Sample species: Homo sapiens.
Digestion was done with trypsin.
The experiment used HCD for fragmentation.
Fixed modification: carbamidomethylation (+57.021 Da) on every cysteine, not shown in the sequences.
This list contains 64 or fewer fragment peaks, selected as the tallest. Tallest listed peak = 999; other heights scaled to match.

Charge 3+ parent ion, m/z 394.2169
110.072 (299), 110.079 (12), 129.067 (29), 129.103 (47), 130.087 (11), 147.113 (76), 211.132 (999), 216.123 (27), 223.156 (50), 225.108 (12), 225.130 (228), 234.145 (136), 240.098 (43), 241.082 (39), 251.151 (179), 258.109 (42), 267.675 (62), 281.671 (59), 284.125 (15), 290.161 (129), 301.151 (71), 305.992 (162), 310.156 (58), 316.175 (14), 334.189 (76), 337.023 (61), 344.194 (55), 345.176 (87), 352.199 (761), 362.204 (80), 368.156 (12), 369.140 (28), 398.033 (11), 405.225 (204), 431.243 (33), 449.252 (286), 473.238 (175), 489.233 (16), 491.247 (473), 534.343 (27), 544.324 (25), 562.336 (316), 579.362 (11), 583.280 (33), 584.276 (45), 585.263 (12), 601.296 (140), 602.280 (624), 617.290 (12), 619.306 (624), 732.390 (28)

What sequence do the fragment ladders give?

The neutral mass is 1179.629 Da for the 3+ precursor at m/z 394.2169.

Reading from the C-terminal end, the y series starts at water plus a proton (19.018):
y1 147.113: +128.095 = K
y2 234.145: +87.032 = S
y3 362.204: +128.059 = Q
y4 491.247: +129.043 = E
y5 619.306: +128.059 = Q
y6 732.390: +113.084 = L/I
Step from the last y ion to MH+: 448.25 = residues not identified by this step

b ions in order from the N-terminus, measured from a proton (1.007):
b2 251.151: +250.144 = a gap consistent with H + L/I
b3 352.199: +101.048 = T
b4 449.252: +97.053 = P
b5 562.336: +113.084 = L/I

From these steps alone: (250.144 Da)TPLQEQSK. Mass does not tell L from I, so L stands for either.

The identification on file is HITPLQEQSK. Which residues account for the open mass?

250.144 Da is HI, whose residues add up to 250.143.
Total: 1179.625 Da calculated, 1179.629 Da from the precursor.

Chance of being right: 99%
What each peak is: 147.113: y1, 234.145: y2, 362.204: y3, 491.247: y4, 619.306: y5, 310.156: y5 2+, 732.390: y6, 251.151: b2, 352.199: b3, 449.252: b4, 225.130: b4 2+, 562.336: b5, 281.671: b5 2+, 129.103: y1-H2O, 130.087: y1-NH3, 344.194: y3-H2O, 345.176: y3-NH3, 473.238: y4-H2O, 601.296: y5-H2O, 602.280: y5-NH3, 301.151: y5-H2O 2+, 334.189: b3-H2O, 431.243: b4-H2O, 216.123: b4-H2O 2+, 544.324: b5-H2O, 223.156: a2, 534.343: a5, 240.098: QE-H2O internal, 258.109: QE internal, 110.072: H immonium